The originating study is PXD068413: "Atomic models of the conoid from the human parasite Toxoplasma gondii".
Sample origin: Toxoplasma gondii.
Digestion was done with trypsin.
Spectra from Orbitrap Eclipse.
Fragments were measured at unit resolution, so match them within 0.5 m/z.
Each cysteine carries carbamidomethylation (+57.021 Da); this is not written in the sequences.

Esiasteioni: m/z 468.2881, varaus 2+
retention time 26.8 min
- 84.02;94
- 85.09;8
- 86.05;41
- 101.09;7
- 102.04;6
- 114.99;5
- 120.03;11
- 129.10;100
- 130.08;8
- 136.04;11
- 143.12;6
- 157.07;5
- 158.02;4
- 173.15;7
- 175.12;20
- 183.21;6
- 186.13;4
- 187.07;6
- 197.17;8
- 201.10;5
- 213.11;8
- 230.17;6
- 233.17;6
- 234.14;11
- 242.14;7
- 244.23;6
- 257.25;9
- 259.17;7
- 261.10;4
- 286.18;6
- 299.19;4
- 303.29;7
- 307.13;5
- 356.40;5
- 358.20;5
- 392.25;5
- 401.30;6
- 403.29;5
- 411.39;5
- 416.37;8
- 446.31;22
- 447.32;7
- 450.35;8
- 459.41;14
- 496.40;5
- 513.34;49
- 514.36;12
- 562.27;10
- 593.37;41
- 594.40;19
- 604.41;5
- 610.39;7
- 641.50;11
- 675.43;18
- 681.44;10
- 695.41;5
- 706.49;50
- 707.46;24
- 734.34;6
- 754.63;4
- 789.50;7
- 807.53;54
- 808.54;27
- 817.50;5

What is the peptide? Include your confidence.
KTIFGITR
Match confidence: 0.99
Other contenders: -

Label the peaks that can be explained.
L/I immonium (86.05) | a(1) (101.09) | F immonium (120.03) | y(1)-H2O (157.07) | y(1) (175.12) | b(2)-NH3 (213.11) | b(2) (230.17) | y(2)-NH3 (259.17) | y(4) (446.31) | y(4) M+1 (447.32) | prec-H2O^2 (459.41) | y(5) (593.37) | y(5) M+1 (594.40) | y(6) (706.49) | y(6) M+1 (707.46) | y(7)-H2O (789.50) | y(7) (807.53) | y(7) M+1 (808.54)

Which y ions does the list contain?
y1, y4, y5, y6 and y7.

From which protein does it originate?
Uncharacterized protein (TGME49_308860, A0A125YYN9), residues 180 to 187.